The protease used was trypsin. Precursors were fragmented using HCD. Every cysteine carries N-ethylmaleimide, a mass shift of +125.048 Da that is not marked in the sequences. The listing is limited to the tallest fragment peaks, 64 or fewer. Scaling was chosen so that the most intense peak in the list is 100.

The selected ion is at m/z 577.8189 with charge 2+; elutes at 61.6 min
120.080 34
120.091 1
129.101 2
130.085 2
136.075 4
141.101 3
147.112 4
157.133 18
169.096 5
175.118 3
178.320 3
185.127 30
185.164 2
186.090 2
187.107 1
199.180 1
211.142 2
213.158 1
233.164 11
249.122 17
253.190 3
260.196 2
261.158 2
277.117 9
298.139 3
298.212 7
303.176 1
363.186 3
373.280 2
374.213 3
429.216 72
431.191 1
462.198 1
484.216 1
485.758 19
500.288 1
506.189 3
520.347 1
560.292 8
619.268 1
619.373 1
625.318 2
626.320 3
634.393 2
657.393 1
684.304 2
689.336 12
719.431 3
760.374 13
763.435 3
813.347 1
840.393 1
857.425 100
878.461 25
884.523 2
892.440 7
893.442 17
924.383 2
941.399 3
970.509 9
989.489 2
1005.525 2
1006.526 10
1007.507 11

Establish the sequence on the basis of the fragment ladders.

Precursor neutral mass is 1153.623 Da (m/z 577.8189, charge state 2+).

y fragments, read from the C-terminus, starting with one water and one proton (19.018):
y1 175.118: +156.100 = R
y2 303.176: +128.058 = Q
y3 374.213: +71.037 = A
y4 560.292: +186.079 = W
y5 689.336: +129.044 = E
y6 760.374: +71.038 = A
y7 857.425: +97.051 = P
y8 970.509: +113.084 = L/I
Intact peptide (MH+) less the final y ion: 184.12 = a mass that would fit A + L/I

b series | from N-terminus | start H+ (1.007):
b2 185.127: +184.120 = a mass that would fit A + L/I
b3 298.212: +113.085 = L/I

So far the sequence reads [184.120 Da]LPAEWAQR, with masses in place of the unread parts. Each L may be isoleucine.

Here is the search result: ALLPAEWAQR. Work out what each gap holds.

The gap of 184.120 is AL, calculated 184.121.
Its calculated mass is 1153.624 Da, and the precursor gives 1153.623.

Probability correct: 99%
Interpreted peaks: y7 at 857.425, y7(2+) at 429.216, b2 at 185.127, y8(2+) at 485.758, a2 at 157.133, y6 at 760.374, y5 at 689.336, y8 at 970.509, y4 at 560.292, b3 at 298.212, int(PA) at 169.096, y1 at 175.118, y3 at 374.213, int(PAE) at 298.139, int(PA-CO) at 141.101, int(LP) at 211.142, y2 at 303.176, y7-NH3 at 840.393, int(PAEW) at 484.216